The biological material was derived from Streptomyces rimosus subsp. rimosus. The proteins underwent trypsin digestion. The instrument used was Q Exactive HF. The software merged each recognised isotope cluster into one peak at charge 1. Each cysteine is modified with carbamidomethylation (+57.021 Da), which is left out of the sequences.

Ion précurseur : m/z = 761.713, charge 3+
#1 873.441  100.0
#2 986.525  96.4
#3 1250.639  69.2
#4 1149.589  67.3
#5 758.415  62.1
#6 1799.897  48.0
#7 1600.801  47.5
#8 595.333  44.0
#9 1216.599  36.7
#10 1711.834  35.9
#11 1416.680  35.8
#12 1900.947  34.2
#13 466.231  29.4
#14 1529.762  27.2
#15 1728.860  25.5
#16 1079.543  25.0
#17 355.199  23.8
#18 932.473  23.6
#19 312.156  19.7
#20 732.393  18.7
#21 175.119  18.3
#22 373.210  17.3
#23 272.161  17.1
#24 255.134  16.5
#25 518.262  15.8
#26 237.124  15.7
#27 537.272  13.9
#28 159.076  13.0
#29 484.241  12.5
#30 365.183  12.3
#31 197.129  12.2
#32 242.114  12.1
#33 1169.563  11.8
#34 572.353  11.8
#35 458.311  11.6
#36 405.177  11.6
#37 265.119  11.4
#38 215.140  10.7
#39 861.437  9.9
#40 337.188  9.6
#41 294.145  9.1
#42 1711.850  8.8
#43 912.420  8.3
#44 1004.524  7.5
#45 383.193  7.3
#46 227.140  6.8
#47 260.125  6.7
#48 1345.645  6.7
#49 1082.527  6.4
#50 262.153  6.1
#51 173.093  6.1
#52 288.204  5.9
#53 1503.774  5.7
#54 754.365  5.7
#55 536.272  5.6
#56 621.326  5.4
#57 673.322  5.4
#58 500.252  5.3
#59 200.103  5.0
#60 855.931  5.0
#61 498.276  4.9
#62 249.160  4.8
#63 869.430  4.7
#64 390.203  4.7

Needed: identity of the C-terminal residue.
The residue is arginine (R).

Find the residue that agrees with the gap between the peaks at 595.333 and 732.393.
A residue mass of 137.059, that of histidine (H), matches the observed gap of 137.060.

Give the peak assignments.
y1 +R 175.119
y2 +S 262.153
y4 +HV 498.276
y5 +P 595.333
y6 +H 732.393
y7 +E 861.437
y8 +A 932.473
y9 +F 1079.543
y10 +H 1216.599
y11 +E 1345.645
y11(2+) 673.322
y12 +A 1416.680
y13 +L 1529.762
y14 +A 1600.801
y15 +Q 1728.860
y16 +A 1799.897
y17 +T 1900.947
b3 +[-17.0265]-QIS 312.156
b4 +A 383.193
b5 +T 484.241
y15-17 1711.834
y15-18(2+) 855.931
b3-18 294.145
b4-18 365.183
b5-18 466.231
b6-18 537.272
a2 197.129
a4 355.199
internal SA 159.076
internal AT 173.093
internal AQ 200.103
internal SAT-18 242.114
internal SAT 260.125
internal ISA 272.161
internal ISAT 373.210

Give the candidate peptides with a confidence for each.
[-17.0265]-QISATAQALAEHFAEHPHVSR (confidence 0.99)